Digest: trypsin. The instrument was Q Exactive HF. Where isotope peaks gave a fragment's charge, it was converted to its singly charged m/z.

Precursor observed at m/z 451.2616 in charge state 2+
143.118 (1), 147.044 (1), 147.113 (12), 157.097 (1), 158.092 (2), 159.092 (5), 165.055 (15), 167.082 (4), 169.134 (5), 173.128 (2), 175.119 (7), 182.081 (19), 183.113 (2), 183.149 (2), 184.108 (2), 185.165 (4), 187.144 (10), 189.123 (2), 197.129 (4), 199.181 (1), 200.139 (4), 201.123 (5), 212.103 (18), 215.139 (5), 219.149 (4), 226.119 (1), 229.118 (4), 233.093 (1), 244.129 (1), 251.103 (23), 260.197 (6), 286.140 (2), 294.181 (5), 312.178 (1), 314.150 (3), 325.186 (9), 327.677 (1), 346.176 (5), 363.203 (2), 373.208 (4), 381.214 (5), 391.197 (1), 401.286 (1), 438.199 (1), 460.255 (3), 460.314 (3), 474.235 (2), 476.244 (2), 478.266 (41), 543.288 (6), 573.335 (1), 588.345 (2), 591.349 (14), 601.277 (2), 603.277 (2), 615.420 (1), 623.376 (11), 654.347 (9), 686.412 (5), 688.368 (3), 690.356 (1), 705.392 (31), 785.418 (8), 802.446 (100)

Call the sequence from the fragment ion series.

The neutral mass calculated from the precursor m/z 451.2616 and charge 2+ is 900.509 Da.

y ions in order from the C-terminus, measured from water plus a proton (19.018):
y1 147.113: +128.095 = K
y2 294.181: +147.068 = F
y3 381.214: +87.033 = S
y4 478.266: +97.052 = P
y5 591.349: +113.083 = L/I
y6 705.392: +114.043 = N
y7 802.446: +97.054 = P
Mass difference, last y ion to MH+: 99.07 = V

The matched peptide reads VPNLPSFK and has a calculated mass of 900.507 Da. The masses do not tell L from I, so that choice is not read from the ladders.

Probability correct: 0.99
Interpreted peaks: 147.113 -> y1 | 294.181 -> y2 | 381.214 -> y3 | 478.266 -> y4 | 591.349 -> y5 | 705.392 -> y6 | 802.446 -> y7 | 197.129 -> b2 | 363.203 -> y3-H2O | 460.255 -> y4-H2O | 573.335 -> y5-H2O | 688.368 -> y6-NH3 | 785.418 -> y7-NH3 | 169.134 -> a2 | 184.108 -> internal PN-CO | 212.103 -> internal PN | 325.186 -> internal PNL